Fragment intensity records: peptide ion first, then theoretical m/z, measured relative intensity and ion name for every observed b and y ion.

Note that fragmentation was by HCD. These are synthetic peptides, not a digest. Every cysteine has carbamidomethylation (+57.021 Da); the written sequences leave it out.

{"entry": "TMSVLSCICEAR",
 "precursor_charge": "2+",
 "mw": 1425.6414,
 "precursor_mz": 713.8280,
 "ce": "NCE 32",
 "ms2": [[175.119, 8, "y1"], [233.095, 34, "b2"], [246.156, 10, "y2"], [320.127, 22, "b3"], [375.199, 5, "y3"], [404.676, 2, "y6 2+"], [419.196, 4, "b4"], [504.734, 2, "y8 2+"], [532.280, 2, "b5"], [535.229, 17, "y4"], [648.313, 13, "y5"], [808.344, 27, "y6"], [895.376, 100, "y7"], [1008.460, 82, "y8"], [1107.529, 17, "y9"], [1194.561, 57, "y10"]]}

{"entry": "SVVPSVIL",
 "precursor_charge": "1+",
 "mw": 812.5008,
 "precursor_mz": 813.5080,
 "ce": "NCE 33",
 "ms2": [[187.108, 37, "b2"], [245.186, 12, "y2"], [286.176, 24, "b3"], [344.254, 3, "y3"], [383.229, 11, "b4"], [470.261, 12, "b5"], [528.339, 100, "y5"], [569.329, 11, "b6"], [627.408, 13, "y6"], [682.413, 6, "b7"]]}

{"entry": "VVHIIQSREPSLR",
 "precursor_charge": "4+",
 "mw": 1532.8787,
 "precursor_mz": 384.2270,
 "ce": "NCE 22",
 "ms2": [[175.119, 2, "y1"], [288.203, 3, "y2"], [336.203, 13, "b3"], [345.719, 1, "b6 2+"], [354.873, 2, "b9 3+"], [362.540, 2, "y9 3+"], [375.235, 2, "y3"], [379.219, 2, "y6 2+"], [422.735, 33, "y7 2+"], [445.921, 30, "y11 3+"], [449.287, 14, "b4"], [472.288, 4, "y4"], [478.944, 100, "y12 3+"], [486.765, 55, "y8 2+"], [531.806, 4, "b9 2+"], [543.307, 14, "y9 2+"], [562.371, 4, "b5"], [599.849, 27, "y10 2+"], [668.378, 1, "y11 2+"]]}

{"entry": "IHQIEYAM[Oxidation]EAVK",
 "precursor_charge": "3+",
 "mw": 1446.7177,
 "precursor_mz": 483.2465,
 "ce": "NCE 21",
 "ms2": [[147.113, 25, "y1"], [246.181, 9, "y2"], [246.650, 2, "b4 2+"], [251.150, 13, "b2"], [311.171, 45, "b5 2+"], [317.218, 9, "y3"], [332.670, 32, "y6 2+"], [379.209, 31, "b3"], [392.703, 18, "b6 2+"], [414.202, 64, "y7 2+"], [428.222, 18, "b7 2+"], [446.261, 31, "y4"], [478.723, 3, "y8 2+"], [492.293, 64, "b4"], [501.739, 9, "b8 2+"], [566.261, 18, "b9 2+"], [593.296, 87, "y5"], [601.779, 17, "b10 2+"], [621.336, 100, "b5"], [651.313, 5, "b11 2+"], [664.333, 97, "y6"], [667.824, 3, "y11 2+"], [784.399, 35, "b6"], [827.397, 94, "y7"], [855.436, 11, "b7"], [956.439, 5, "y8"], [1002.471, 2, "b8"], [1202.551, 4, "b10"]]}

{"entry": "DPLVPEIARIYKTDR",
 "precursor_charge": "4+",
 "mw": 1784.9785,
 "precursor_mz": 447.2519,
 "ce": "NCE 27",
 "ms2": [[175.119, 3, "y1"], [213.087, 6, "b2"], [326.171, 10, "b3"], [379.224, 2, "y9 3+"], [391.194, 3, "y3"], [425.239, 4, "b4"], [454.589, 100, "y11 3+"], [487.612, 15, "y12 3+"], [511.791, 5, "y8 2+"], [519.289, 1, "y4"], [525.307, 1, "y13 3+"], [568.333, 9, "y9 2+"], [632.854, 7, "y10 2+"], [681.380, 23, "y11 2+"]]}

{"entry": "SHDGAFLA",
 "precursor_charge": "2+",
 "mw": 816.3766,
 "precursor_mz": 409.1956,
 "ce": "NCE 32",
 "ms2": [[203.139, 14, "y2"], [225.098, 36, "b2"], [340.125, 15, "b3"], [350.207, 1, "y3"], [397.147, 16, "b4"], [468.184, 100, "b5"], [615.252, 73, "b6"], [728.336, 4, "b7"]]}

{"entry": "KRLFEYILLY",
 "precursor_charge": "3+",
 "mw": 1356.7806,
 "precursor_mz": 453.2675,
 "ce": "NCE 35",
 "ms2": [[182.081, 100, "y1"], [285.203, 2, "b2"], [295.165, 8, "y2"], [337.703, 1, "b5 2+"], [398.287, 2, "b3"], [419.235, 15, "b6 2+"], [475.777, 26, "b7 2+"], [532.319, 5, "b8 2+"], [545.356, 2, "b4"], [674.398, 8, "b5"], [837.462, 13, "b6"], [950.546, 27, "b7"], [1063.630, 13, "b8"]]}

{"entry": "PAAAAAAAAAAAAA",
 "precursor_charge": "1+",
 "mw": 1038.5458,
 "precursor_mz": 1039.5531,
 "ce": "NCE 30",
 "ms2": [[240.134, 18, "b3"], [311.171, 33, "b4"], [382.208, 54, "b5"], [453.246, 70, "b6"], [524.283, 84, "b7"], [595.320, 93, "b8"], [666.357, 100, "b9"], [737.394, 70, "b10"], [808.431, 44, "b11"], [879.468, 21, "b12"]]}

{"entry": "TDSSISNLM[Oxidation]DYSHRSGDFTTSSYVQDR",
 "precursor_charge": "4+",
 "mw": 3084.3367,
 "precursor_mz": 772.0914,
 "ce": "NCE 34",
 "ms2": [[175.119, 98, "y1"], [217.082, 100, "b2"], [290.146, 8, "y2"], [304.114, 13, "b3"], [391.146, 6, "b4"], [418.204, 32, "y3"], [517.273, 56, "y4"], [680.336, 51, "y5"], [767.368, 52, "y6"], [794.354, 9, "y20 3+"], [809.876, 12, "y14 2+"], [818.389, 14, "b8"], [854.400, 54, "y7"], [878.406, 17, "y15 2+"], [921.922, 19, "y16 2+"], [941.897, 7, "b17 2+"], [955.448, 30, "y8"], [995.437, 8, "y26 3+"], [1003.454, 37, "y17 2+"], [1056.496, 20, "y9"], [1060.967, 20, "y18 2+"], [1134.485, 12, "y19 2+"], [1203.564, 29, "y10"], [1291.564, 10, "y22 2+"]]}

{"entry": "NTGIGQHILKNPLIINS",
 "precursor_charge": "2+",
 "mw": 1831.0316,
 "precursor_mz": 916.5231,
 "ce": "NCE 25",
 "ms2": [[216.098, 3, "b2"], [220.093, 6, "y2"], [273.119, 4, "b3"], [333.177, 7, "y3"], [386.203, 4, "b4"], [446.261, 5, "y4"], [637.354, 5, "b12 2+"], [656.398, 16, "y6"], [693.896, 33, "b13 2+"], [708.342, 3, "b7"], [750.438, 100, "b14 2+"], [770.441, 3, "y7"], [780.467, 3, "y14 2+"], [806.980, 73, "b15 2+"], [821.426, 12, "b8"], [859.502, 3, "y16 2+"], [864.002, 30, "b16 2+"], [898.536, 12, "y8"], [934.510, 17, "b9"], [1011.620, 8, "y9"], [1062.605, 8, "b10"], [1176.648, 12, "b11"], [1261.763, 3, "y11"], [1386.785, 8, "b13"], [1499.869, 9, "b14"]]}